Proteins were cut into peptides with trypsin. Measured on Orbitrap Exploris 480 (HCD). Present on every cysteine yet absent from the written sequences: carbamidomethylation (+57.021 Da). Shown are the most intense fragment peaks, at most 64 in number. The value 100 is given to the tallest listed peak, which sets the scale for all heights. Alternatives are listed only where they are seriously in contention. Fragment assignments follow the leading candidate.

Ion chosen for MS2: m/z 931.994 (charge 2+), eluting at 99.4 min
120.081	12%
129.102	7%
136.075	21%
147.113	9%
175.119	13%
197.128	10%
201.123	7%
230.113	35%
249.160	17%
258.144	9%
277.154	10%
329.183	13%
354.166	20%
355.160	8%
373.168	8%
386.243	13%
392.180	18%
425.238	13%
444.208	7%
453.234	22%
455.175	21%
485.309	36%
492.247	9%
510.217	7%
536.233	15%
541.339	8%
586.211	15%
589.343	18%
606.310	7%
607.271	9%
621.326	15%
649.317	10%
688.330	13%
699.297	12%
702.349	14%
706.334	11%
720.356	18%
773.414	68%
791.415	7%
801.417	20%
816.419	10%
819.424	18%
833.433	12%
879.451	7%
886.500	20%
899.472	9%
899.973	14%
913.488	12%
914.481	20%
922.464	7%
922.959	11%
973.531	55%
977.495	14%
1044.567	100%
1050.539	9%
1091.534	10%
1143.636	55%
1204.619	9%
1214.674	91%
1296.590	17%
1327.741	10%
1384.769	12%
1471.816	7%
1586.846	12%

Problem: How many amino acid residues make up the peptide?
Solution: 18 residues long.

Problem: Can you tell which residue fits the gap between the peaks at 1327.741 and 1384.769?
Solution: The difference is 57.028, which corresponds to glycine (G), residue mass 57.021.

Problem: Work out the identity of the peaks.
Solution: y10 (1044.57) | y12 (1214.67) | y7 (773.41) | y11 (1143.64) | y9 (973.53) | immonium Y (136.08) | y8 (886.50) | b8-18 (801.42) | b3 (392.18) | b8 (819.42) | b7 (720.36) | a2 (249.16) | b5 (536.23) | a6 (621.33) | b10 (977.50) | b7-18 (702.35) | int(SGIA) (329.18) | y1 (175.12) | y14 (1384.77) | y16 (1586.85) | y13 (1327.74) | b2 (277.15) | b6 (649.32) | y4 (492.25) | int(SGI) (258.14) | int(SL) (201.12) | y15 (1471.82)

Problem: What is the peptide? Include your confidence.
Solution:
1) YLDSGIAVASLPLATTDR (high)

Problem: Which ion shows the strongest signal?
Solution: m/z: 1044.567 | Ion: y10 | Description: the last 10 residues (ASLPLATTDR), charge 1+